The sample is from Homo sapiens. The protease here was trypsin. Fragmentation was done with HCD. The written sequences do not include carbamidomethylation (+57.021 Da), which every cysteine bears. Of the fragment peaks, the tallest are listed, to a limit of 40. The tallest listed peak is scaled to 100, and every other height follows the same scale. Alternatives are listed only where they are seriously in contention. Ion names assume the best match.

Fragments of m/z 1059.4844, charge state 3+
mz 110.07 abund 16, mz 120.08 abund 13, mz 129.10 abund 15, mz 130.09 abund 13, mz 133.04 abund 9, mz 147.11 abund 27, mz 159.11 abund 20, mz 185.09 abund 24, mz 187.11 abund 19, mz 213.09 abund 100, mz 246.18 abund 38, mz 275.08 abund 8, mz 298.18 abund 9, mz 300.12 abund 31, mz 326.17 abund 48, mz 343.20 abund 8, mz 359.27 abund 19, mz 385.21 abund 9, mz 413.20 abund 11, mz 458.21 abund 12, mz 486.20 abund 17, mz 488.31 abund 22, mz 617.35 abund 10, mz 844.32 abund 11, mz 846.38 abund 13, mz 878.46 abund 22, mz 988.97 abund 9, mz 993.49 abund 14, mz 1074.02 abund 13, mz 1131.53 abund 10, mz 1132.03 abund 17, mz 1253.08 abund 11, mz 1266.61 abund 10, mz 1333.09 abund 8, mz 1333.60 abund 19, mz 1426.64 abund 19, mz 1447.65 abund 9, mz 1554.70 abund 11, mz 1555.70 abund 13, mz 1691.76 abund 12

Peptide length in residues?
Number of residues: 27.

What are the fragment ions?
immonium H: 110.07
immonium F: 120.08
y1-H2O: 129.10
y1-NH3: 130.09
immonium C(cam): 133.04
y1: 147.11
a2: 159.11
internal-SP: 185.09
b2: 187.11
internal-PD: 213.09
y2: 246.18
internal-CN: 275.08
internal-SPD: 300.12
internal-PDL: 326.17
internal-GLTA: 343.20
y3: 359.27
internal-SPDL: 413.20
internal-PDLC: 486.20
y4: 488.31
y5: 617.35
y13(2+): 846.38
y7: 878.46
y16(2+): 988.97
y8: 993.49
y18(2+): 1074.02
y19(2+): 1131.53
y19(2+) iso1: 1132.03
y21(2+): 1253.08
y10: 1266.61
y22(2+): 1333.09
y22(2+) iso1: 1333.60
y11: 1426.64
y12: 1554.70
y12 iso1: 1555.70
y13: 1691.76

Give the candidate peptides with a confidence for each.
VSPDLCNEDGLTALHQCCIDNFEEIVK 0.99

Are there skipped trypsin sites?
No missed sites.